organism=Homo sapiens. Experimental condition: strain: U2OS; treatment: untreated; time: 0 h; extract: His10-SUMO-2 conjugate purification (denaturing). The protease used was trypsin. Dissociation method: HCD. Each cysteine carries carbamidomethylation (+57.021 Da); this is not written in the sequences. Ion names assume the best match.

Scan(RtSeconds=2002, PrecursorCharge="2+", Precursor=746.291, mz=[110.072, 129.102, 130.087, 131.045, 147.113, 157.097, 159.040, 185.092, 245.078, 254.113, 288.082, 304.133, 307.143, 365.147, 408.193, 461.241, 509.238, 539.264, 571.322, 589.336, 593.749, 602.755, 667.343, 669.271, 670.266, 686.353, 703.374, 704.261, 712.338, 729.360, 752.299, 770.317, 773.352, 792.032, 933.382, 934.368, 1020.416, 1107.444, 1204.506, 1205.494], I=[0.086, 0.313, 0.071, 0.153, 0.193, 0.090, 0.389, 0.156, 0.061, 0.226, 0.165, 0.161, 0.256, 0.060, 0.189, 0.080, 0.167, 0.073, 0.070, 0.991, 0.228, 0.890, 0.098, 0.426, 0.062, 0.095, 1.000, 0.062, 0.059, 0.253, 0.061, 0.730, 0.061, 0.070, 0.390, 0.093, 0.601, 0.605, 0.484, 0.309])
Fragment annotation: y(1) +K (147.113), y(2) +C (307.143), y(3) +T (408.193), y(4) +T (509.238), y(5) +C (669.271), y(6) +T (770.317), y(7) +Y (933.382), y(8) +S (1020.416), y(9) +S (1107.444), y(10) +P (1204.506), y(10)^2 (602.755), b(1) +(+43.01)-D (159.040), b(2) +E (288.082), y(1)-H2O (129.102), y(1)-NH3 (130.087), y(6)-H2O (752.299), y(10)-H2O^2 (593.749), b(6)-H2O (704.261), a(1) (131.045), PS-CO internal (157.097), PS internal (185.092)
Call: (+43.01)-DEPSSYTCTTCK
P(correct): 99%
Modified residues: carbamylation on the N-terminus; Source protein: BCL11 transcription factor A (BCL11A, Q9H165); Position in protein: 165-176; Organism: Homo sapiens; Order not shown by the fragments: none